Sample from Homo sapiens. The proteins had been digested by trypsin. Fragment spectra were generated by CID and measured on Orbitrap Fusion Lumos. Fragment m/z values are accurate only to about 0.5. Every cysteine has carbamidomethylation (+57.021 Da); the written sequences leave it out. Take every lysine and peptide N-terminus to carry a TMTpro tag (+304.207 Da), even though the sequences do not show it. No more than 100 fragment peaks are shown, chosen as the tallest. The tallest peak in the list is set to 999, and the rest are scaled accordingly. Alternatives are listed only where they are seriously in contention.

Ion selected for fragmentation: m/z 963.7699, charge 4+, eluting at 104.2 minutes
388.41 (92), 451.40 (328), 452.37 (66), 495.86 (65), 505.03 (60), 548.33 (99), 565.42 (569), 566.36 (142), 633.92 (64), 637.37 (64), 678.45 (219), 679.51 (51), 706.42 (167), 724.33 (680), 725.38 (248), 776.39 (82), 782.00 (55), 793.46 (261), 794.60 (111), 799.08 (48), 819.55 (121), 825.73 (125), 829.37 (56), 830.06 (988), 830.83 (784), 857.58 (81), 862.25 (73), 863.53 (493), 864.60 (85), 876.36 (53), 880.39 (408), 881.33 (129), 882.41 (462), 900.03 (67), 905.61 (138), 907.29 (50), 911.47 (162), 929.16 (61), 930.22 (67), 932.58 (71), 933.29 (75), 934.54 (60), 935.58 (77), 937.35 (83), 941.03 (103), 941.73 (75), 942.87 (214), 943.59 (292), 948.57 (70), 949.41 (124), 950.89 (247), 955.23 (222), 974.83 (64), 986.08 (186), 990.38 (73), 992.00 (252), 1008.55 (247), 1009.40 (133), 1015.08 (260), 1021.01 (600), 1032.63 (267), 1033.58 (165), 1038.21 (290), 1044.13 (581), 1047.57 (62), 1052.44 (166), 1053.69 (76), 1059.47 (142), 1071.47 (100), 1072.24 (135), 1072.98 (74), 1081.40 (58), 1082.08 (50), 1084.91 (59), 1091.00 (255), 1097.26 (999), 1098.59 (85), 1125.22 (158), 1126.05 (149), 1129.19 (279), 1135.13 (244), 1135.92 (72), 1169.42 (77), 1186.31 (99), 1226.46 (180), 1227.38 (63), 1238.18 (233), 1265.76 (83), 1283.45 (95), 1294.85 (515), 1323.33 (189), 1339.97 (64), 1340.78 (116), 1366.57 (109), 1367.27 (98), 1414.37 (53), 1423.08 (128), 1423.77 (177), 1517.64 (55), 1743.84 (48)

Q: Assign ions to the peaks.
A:
| m/z | ion |
|---|---|
| 451.40 | y(1)+ |
| 452.37 | y(1)+ isotope |
| 505.03 | y(6)++ |
| 548.33 | y(2)-NH3+ |
| 565.42 | y(2)+ |
| 566.36 | y(2)+ isotope |
| 637.37 | b(4)+ |
| 678.45 | y(3)+ |
| 679.51 | y(3)+ isotope |
| 706.42 | b(5)-H2O+ |
| 724.33 | b(5)+ |
| 725.38 | b(5)+ isotope |
| 776.39 | y(4)-NH3+ |
| 793.46 | y(4)+ |
| 794.60 | y(4)+ isotope |
| 799.08 | y(12)++ |
| 830.06 | b(12)++ |
| 876.36 | y(19)+++ |
| 880.39 | y(5)+ |
| 881.33 | y(5)+ isotope |
| 907.29 | b(14)++ |
| 941.03 | y(21)+++ |
| 950.89 | b(15)++ |
| 1008.55 | y(6)+ |
| 1009.40 | y(6)+ isotope |
| 1021.01 | y(16)++ |
| 1032.63 | b(9)+ |
| 1033.58 | b(9)+ isotope |
| 1071.47 | b(17)++ |
| 1097.26 | y(18)++ |
| 1226.46 | b(11)+ |
| 1227.38 | b(11)+ isotope |
| 1265.76 | y(9)+ |
| 1366.57 | b(23)++ |
| 1423.08 | b(24)++ |

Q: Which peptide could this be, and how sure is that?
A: TGSSSPPGGPPKPGSQLDSMLGSLQSDLNK - 99%

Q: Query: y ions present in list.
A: y1, y2, y3, y4, y5, y6, y9, y12, y16, y18, y19 and y21.

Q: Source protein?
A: Paxillin (PXN, P49023), residues 318 to 347.